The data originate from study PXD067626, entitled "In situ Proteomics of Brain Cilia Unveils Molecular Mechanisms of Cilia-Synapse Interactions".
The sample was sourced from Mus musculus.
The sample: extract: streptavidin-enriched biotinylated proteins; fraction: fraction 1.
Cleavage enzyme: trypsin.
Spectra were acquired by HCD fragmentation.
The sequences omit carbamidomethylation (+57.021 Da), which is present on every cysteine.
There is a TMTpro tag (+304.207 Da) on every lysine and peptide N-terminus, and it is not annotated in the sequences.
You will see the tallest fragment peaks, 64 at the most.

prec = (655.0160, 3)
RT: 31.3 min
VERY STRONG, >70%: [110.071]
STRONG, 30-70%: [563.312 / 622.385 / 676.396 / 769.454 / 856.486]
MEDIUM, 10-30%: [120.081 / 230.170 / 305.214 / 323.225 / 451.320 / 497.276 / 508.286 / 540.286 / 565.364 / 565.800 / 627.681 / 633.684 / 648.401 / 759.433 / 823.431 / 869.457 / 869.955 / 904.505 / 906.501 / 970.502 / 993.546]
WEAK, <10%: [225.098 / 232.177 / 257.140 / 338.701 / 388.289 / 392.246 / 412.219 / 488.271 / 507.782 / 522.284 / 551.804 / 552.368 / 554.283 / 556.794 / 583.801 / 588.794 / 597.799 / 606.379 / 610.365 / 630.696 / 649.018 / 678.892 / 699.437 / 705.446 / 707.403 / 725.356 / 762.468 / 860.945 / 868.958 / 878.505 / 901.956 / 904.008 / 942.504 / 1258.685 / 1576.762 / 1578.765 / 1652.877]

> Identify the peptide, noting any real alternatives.
#1 SGNIM[+15.9949]FHSFGNK: very strong

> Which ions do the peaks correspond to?
110.071 immonium H, 120.081 immonium F, 225.098 int HS, 305.214 tag ion, 392.246 b1, 451.320 y1, 488.271 y6-H2O++, 497.276 y6++, 554.283 b7++, 563.312 b3, 565.364 y2, 588.794 b8-H2O++, 597.799 b8++, 622.385 y3, 633.684 precursor-CH4SO+++, 648.401 a4, 649.018 precursor-H2O+++, 676.396 b4, 759.433 b5-CH4SO, 769.454 y4, 823.431 b5, 856.486 y5, 906.501 b6-CH4SO, 942.504 a6, 970.502 b6, 993.546 y6

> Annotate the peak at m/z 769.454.
Peak at m/z 769.454, assigned y4: the last 4 residues (FGNK), charge 1+.

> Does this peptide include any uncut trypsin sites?
The peptide contains none.

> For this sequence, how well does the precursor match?
From the calculated m/z, 655.0166, an error of -0.9 ppm follows.